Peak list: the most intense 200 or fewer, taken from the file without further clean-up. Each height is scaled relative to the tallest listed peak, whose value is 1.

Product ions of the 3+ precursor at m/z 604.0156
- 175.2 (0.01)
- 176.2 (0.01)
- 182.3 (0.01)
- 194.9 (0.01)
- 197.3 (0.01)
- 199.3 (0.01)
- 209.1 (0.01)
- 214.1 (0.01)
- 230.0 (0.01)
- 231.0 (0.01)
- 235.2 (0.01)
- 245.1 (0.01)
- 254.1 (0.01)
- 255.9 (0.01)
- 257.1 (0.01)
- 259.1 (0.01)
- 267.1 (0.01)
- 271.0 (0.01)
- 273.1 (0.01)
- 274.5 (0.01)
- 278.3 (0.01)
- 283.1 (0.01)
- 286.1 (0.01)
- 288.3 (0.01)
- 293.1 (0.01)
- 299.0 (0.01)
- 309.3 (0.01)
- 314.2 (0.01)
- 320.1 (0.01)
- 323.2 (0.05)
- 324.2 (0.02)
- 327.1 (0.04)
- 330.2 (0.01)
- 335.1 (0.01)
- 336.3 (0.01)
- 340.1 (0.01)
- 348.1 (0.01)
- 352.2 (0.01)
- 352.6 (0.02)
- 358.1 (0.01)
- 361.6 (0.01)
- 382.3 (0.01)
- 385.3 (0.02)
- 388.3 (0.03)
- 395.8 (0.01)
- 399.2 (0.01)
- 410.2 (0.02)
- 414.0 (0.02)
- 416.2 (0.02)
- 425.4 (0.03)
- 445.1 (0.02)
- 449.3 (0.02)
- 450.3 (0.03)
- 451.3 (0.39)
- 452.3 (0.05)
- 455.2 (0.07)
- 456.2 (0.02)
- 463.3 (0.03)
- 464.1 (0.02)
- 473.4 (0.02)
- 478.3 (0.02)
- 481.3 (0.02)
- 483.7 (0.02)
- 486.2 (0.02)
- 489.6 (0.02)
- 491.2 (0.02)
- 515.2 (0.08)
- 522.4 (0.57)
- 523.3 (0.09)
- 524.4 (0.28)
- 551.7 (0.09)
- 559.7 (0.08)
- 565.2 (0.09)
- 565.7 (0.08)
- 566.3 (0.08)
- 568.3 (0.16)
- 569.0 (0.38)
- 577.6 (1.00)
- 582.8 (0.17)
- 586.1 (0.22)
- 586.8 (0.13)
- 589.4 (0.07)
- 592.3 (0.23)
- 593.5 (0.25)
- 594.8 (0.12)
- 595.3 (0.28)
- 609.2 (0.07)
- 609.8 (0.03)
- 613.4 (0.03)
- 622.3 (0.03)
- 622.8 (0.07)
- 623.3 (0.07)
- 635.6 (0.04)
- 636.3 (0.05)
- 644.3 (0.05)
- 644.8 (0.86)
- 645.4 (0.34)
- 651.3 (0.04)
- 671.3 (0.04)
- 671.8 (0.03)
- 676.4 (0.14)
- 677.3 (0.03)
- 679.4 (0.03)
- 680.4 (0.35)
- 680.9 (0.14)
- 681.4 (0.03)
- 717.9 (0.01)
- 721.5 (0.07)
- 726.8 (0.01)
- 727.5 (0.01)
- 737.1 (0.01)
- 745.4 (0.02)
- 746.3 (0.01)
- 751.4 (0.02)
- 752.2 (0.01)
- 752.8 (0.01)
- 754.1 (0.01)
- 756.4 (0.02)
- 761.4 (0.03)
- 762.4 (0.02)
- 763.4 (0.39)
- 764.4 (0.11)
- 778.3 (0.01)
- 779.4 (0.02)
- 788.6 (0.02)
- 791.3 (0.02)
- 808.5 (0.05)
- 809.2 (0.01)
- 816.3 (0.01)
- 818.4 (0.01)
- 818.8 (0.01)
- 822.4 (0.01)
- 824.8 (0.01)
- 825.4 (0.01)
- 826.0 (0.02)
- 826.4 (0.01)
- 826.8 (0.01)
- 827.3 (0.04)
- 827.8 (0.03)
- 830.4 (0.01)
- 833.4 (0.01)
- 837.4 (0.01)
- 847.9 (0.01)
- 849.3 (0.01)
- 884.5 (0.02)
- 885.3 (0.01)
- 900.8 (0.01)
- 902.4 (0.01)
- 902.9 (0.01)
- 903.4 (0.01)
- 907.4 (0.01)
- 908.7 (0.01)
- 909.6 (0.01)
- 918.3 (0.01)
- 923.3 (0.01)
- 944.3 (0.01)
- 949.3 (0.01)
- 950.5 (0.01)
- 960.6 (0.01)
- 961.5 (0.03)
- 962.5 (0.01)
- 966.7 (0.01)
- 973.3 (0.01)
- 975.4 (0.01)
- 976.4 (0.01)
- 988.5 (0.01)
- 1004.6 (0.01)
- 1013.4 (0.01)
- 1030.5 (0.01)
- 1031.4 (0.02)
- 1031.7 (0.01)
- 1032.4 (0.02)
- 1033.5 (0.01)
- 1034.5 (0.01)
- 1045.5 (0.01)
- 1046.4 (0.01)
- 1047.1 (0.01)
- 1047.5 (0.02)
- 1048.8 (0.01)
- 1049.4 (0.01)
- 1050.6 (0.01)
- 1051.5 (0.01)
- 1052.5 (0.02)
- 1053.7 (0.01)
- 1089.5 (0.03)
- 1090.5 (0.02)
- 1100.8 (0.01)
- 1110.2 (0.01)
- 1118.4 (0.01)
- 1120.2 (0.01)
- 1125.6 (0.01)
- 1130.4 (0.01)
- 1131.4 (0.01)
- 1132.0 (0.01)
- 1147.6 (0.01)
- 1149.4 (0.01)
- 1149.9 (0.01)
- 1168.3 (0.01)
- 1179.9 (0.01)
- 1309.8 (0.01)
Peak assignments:
mz,ion
451.3,y1+ +K(+304.21)
522.4,y2+ +A
593.5,y3+ +A
721.5,y4+ +Q
425.4,y5++ +Q
1047.5,y7+ +PT
524.4,y7++
568.3,y8++ +S
676.4,b5+
763.4,b6+ +S
961.5,b8+ +PT
481.3,b8++
1089.5,b9+ +Q
644.8,b11++ +QA
680.4,b12++ +A
745.4,b6-H2O+
452.3,y1+ isotope
523.3,y2+ isotope
677.3,b5+ isotope
746.3,b6-H2O+ isotope
764.4,b6+ isotope
962.5,b8+ isotope
1090.5,b9+ isotope
Call: (+304.21)-SGGGLSPTQQAAK(+304.21) [very strong, 99%]
Mods: a TMTpro tag on the N-terminus and a TMTpro tag on K13
Calculated mass: 1809.0242 Da
Mass error: +0.4 ppm
Cleavages seen: 7 of 12
Organism: Streptomyces formicae
Order taken from the database: S1-L5, P7-T8

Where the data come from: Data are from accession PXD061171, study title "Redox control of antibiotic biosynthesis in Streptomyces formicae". This one is from Streptomyces formicae. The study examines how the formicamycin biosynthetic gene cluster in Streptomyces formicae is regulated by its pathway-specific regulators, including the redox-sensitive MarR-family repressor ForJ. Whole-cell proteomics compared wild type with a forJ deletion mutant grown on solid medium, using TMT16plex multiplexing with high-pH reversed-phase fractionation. Recorded for this sample: material: whole-cell biomass; medium: SFM agar; time: 5 days growth. The protease used was trypsin. The spectra come from Orbitrap Eclipse, and fragmentation was by CID. Fragment masses are of low resolution, good to about 0.5 m/z.